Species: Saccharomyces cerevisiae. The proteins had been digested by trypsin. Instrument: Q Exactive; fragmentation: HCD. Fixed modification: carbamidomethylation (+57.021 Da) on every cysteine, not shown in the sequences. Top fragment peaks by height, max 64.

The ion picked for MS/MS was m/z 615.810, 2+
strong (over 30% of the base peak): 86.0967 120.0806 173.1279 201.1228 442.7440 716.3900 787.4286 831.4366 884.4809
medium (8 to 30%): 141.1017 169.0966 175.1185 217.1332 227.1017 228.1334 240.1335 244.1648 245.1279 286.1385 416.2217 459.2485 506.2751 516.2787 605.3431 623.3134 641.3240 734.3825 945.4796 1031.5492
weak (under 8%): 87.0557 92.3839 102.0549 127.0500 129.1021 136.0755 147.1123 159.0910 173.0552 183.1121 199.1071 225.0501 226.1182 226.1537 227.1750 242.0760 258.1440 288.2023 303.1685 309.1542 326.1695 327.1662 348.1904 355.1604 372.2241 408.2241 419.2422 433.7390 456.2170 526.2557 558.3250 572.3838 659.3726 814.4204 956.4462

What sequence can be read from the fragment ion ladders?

Neutral precursor mass: 1229.605 Da, from m/z 615.810 at charge 2+.

y series from the C-terminal end, starting value H2O + H+ (19.018):
y1 175.1185: +156.1007 = R
y2 288.2023: +113.0838 = L/I
y3 419.2422: +131.0399 = M
y4 506.2751: +87.0329 = S
y5 605.3431: +99.0680 = V
y6 734.3825: +129.0394 = E
y7 831.4366: +97.0541 = P
y8 945.4796: +114.0430 = N
The last y ion falls 285.13 short of MH+, which corresponds to possibly E + R, or V + W

b series, N-terminal end first, starting from the mass of a proton (1.007):
b2 173.0552: +172.0479 = possibly D + G
b3 286.1385: +113.0833 = L/I

What the steps support is <gap 172.0479>LNPEVSMLR; they leave the rest open. Leu and Ile weigh the same, so both are written L.

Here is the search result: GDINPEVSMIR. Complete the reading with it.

GD weighs 172.048, for the gap of 172.0479.
Total: 1229.607 Da calculated, 1229.605 Da from the precursor.

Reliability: confident
Assignments: 86.0967: imm(L/I); 87.0557: imm(N); 102.0549: imm(E); 173.0552: b(2); 175.1185: y(1); 258.1440: a(3); 286.1385: b(3); 288.2023: y(2); 326.1695: internal PEV; 416.2217: y(7)(2+); 419.2422: y(3); 506.2751: y(4); 605.3431: y(5); 734.3825: y(6); 831.4366: y(7); 945.4796: y(8)